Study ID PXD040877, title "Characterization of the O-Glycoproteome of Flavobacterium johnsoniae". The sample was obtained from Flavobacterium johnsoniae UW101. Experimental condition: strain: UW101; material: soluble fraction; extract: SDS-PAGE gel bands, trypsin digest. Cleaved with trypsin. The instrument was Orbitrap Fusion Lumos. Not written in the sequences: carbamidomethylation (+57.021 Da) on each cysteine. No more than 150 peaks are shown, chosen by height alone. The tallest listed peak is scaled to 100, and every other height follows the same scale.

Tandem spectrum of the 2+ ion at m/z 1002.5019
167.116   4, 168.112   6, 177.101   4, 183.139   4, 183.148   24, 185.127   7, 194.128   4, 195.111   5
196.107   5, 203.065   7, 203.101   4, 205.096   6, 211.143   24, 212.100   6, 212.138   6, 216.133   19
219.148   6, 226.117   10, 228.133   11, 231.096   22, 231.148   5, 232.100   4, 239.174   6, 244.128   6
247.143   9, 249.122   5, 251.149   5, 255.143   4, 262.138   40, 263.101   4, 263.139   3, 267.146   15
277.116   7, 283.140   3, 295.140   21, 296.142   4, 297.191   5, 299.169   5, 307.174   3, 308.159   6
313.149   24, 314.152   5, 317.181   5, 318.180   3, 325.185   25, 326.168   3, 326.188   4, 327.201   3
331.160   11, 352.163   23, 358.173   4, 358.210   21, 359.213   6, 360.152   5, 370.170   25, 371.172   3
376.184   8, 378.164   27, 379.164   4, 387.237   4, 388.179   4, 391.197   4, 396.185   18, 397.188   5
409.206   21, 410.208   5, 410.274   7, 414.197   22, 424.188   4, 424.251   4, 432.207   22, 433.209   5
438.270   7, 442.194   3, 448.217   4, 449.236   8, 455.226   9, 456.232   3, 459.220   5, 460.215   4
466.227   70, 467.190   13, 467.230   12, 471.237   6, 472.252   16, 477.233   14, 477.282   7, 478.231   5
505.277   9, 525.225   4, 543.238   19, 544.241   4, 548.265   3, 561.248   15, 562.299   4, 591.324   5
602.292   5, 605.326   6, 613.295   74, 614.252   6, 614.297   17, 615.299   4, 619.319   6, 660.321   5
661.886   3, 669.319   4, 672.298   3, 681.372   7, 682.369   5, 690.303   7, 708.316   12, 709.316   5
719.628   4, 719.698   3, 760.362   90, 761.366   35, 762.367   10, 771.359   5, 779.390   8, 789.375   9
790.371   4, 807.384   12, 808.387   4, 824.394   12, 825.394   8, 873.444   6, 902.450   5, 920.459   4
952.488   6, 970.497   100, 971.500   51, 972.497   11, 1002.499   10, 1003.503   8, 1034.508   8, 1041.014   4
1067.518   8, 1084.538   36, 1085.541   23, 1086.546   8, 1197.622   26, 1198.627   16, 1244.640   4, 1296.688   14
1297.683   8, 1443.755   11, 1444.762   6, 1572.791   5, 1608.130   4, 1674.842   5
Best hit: DSKTEFVINPIFFGFDK, probability 99%
PTMs: none
Mass error: -7.4 ppm
Protein: Zoocin A peptidase family M23 (Fjoh_0119, A5FNQ4)
Organism: Flavobacterium johnsoniae
Measured neutral mass: 2002.989 Da
Peak assignments: int. FG-CO = 177.101, int. PI-CO = 183.148, b2 = 203.065, int. TE-CO = 203.101, int. FG = 205.096, int. PI = 211.143, int. NP = 212.100, int. SK = 216.133, int. FV-CO = 219.148, int. IN = 228.133, int. TE = 231.096, int. TE iso1 = 232.100, y2-H2O = 244.128, int. FV = 247.143, int. EF-CO = 249.122, y2 = 262.138, int. FD = 263.101, y2 iso1 = 263.139, int. FF-CO = 267.146, int. EF = 277.116, int. FF = 295.140, int. FF iso1 = 296.142, int. SKT-H2O = 299.169, b3-H2O = 313.149, b3-H2O iso1 = 314.152, int. SKT = 317.181, int. INP = 325.185, int. INP iso1 = 326.188, int. VIN = 327.201, b3 = 331.160, int. FFG = 352.163, int. EFV-H2O = 358.173, int. PIF = 358.210, int. PIF iso1 = 359.213, int. TEF-H2O = 360.152, int. EFV = 376.184, int. TEF = 378.164, int. TEF iso1 = 379.164, y3-H2O = 391.197, y3 = 409.206, y3 iso1 = 410.208, b4-H2O = 414.197, int. VINP = 424.251, b4 = 432.207, b4 iso1 = 433.209, int. INPI = 438.270, y4-H2O = 448.217, y4 = 466.227, int. FGFD = 467.190, y4 iso1 = 467.230, int. NPIF = 472.252, int. TEFV = 477.233, int. TEFV iso1 = 478.231, int. PIFF = 505.277, b5-H2O = 543.238, b5-H2O iso1 = 544.241, b5 = 561.248, int. PIFFG = 562.299, y5 = 613.295, y5 iso1 = 614.297, y5 iso2 = 615.299, b6-H2O = 690.303, b6 = 708.316, b6 iso1 = 709.316, y6 = 760.362, y6 iso1 = 761.366, y6 iso2 = 762.367, a7 = 779.390, b7-H2O = 789.375, b7-H2O iso1 = 790.371, b7 = 807.384, b7 iso1 = 808.387, y7 = 873.444, b8-H2O = 902.450, b8 = 920.459, y8-H2O = 952.488, y8 = 970.497, y8 iso1 = 971.500, y8 iso2 = 972.497, p++ = 1002.499, b9 = 1034.508, y9-NH3 = 1067.518, y9 = 1084.538, y9 iso1 = 1085.541, y9 iso2 = 1086.546, y10 = 1197.622, y10 iso1 = 1198.627, b11 = 1244.640, y11 = 1296.688, y11 iso1 = 1297.683, y12 = 1443.755, y12 iso1 = 1444.762, y13 = 1572.791